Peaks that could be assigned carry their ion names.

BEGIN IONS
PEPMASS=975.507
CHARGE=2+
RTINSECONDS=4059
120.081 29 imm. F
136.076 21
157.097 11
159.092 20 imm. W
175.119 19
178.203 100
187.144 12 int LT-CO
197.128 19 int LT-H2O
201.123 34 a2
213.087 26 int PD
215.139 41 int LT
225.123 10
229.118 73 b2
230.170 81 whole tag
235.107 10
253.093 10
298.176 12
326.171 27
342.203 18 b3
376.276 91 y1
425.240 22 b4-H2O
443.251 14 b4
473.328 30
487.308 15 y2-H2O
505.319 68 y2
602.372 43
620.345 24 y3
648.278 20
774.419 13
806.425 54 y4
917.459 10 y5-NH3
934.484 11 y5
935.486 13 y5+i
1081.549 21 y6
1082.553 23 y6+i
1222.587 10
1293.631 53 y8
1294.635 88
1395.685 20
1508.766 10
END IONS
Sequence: VELTITPDFQWDEK[TMT6plex]
Posterior probability: 99%
Formula: C87[13C]4H137N18[15N]O28
Matched intensity: 63%
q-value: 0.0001
Protein's organism: Mus musculus
Stretches of unproven order: V1-E2, I5-T6, P7-D8

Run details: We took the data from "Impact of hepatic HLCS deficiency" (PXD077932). This one is from Mus musculus. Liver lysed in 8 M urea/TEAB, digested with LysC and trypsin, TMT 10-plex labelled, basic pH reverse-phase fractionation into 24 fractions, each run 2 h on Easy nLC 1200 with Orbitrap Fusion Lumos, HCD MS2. Conditions of this sample: run type: fraction series; material: liver; genotype: Hlcs floxed; time: 24 h fasted; tmt mix: eGFP-injected control and iCre-injected Hlcs liver knockout; fraction: 16. Enzyme: trypsin. Note that the data were acquired on Orbitrap Fusion Lumos with HCD fragmentation.